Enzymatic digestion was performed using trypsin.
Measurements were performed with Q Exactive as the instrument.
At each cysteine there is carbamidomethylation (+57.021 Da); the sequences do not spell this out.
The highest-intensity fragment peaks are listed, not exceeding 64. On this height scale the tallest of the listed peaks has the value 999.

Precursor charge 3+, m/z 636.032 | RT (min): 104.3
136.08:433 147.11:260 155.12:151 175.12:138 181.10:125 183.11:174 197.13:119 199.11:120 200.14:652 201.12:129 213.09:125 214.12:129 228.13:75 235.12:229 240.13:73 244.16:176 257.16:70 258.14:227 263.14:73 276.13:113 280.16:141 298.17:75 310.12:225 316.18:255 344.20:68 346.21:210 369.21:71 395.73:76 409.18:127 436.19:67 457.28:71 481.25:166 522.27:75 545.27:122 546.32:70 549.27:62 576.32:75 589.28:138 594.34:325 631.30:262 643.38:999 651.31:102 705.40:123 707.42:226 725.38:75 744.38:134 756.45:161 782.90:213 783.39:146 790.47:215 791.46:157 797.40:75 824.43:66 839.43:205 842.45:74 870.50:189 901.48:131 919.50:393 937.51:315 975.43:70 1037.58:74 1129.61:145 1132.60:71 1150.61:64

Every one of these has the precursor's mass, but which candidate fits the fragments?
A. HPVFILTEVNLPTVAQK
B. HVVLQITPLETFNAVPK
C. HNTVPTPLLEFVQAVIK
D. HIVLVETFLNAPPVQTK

Best fit: A
Ion types: b and y; matched: 12 for A, 2 for B, 2 for C and 2 for D.

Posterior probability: 99%
Explained peaks:
147.11,y1
181.10,internal PT-H2O
183.11,internal TV-H2O
197.13,internal PV
199.11,internal PT
200.14,internal NL-CO
201.12,internal TV
214.12,internal VN
228.13,internal NL
235.12,b2
257.16,y2-H2O
258.14,y2-NH3
280.16,internal PTV-H2O
298.17,internal PTV
316.18,b3-H2O
344.20,internal PVF
346.21,y3
369.21,internal PTVA
395.73,b7-H2O^2
457.28,internal PVFI
481.25,b4
546.32,y5
576.32,b5-H2O
594.34,b5
643.38,y6
707.42,b6
756.45,y7
790.47,b7-H2O
870.50,y8
919.50,b8-H2O
937.51,b8
1132.60,b10-H2O
1150.61,b10